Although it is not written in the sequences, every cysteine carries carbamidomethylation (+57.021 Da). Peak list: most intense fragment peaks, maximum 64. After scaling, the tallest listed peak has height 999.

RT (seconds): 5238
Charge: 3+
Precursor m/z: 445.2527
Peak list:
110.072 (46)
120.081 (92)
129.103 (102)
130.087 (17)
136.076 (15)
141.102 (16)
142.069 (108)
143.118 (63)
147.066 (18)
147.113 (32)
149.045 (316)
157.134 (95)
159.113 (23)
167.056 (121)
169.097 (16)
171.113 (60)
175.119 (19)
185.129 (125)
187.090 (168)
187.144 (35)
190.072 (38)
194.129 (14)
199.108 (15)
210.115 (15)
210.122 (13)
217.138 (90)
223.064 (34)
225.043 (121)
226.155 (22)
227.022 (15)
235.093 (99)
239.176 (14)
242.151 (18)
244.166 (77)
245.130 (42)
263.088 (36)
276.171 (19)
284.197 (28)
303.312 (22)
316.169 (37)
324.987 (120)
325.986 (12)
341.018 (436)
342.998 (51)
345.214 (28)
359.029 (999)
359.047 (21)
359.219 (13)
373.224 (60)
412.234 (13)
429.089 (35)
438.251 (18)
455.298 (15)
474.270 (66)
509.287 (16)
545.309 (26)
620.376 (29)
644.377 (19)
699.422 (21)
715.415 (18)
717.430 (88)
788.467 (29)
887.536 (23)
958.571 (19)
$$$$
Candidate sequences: {"MMIAVAPFKTPK": "fairly high"}
Theoretical neutral mass: 1332.7298 Da
Mass error: +4.9 ppm
Share of listed intensity explained: 17%
Bond coverage: 9 of 11
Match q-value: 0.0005
Species: Mus musculus
Precursor neutral mass: 1332.736 Da
Peptide ends: one end was not made by the enzyme
Explained peaks: y1 at 147.113; y2 at 244.166; y3 at 345.214; y5 at 620.376; y6 at 717.430; y6++ at 359.219; y7 at 788.467; y8 at 887.536; y9 at 958.571; b2 at 263.088; y1-H2O at 129.103; y1-NH3 at 130.087; y2-H2O at 226.155; y4-H2O at 455.298; y6-H2O at 699.422; a2 at 235.093; imm. F at 120.081

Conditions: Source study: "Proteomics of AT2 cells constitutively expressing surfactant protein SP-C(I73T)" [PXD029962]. The biological source of the sample is Mus musculus. Conditions of this sample: strain: C57BL/6J; material: isolated lung alveolar type 2 cells; genotype: wild type (WT/CreERT). The proteins were cleaved with trypsin. Data were collected with HCD fragmentation on Q Exactive HF.